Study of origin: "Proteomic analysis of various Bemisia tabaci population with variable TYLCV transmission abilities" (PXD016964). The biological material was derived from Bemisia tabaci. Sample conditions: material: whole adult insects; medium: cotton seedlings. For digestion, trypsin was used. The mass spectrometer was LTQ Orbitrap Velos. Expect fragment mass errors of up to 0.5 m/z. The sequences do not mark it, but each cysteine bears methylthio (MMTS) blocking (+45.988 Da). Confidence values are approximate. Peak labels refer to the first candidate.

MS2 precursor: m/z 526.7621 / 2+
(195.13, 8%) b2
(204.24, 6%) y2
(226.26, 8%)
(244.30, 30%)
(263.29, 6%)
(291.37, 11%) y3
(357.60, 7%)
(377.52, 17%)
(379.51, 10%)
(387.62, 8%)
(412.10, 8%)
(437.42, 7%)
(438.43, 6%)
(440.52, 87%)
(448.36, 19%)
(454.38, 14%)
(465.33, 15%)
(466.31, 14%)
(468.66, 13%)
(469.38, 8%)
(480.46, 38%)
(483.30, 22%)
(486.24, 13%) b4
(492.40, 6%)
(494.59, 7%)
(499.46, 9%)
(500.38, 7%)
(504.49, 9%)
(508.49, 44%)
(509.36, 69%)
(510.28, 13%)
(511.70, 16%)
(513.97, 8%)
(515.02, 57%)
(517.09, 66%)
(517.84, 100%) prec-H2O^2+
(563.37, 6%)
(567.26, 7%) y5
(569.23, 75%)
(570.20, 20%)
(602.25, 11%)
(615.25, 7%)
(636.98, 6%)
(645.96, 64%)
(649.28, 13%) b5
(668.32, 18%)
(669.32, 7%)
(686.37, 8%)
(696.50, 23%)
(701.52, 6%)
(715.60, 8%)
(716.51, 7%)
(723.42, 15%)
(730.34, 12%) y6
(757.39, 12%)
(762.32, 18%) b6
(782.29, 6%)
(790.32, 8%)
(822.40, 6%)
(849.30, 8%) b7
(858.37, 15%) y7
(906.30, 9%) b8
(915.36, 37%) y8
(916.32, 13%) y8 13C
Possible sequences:
#1 HGQYYLSGK 99%
PTMs: none
Chemical formula: C48H69N13O14
Theoretical neutral mass: 1051.5087 Da
Explained intensity: 22%
Source protein: Serine/threonine-protein phosphatase PGAM5, mitochondrial (BEMITA_LOCUS5075, A0A9P0A565)
Protein's organism: Bemisia tabaci
Order not fixed by the main ion series: none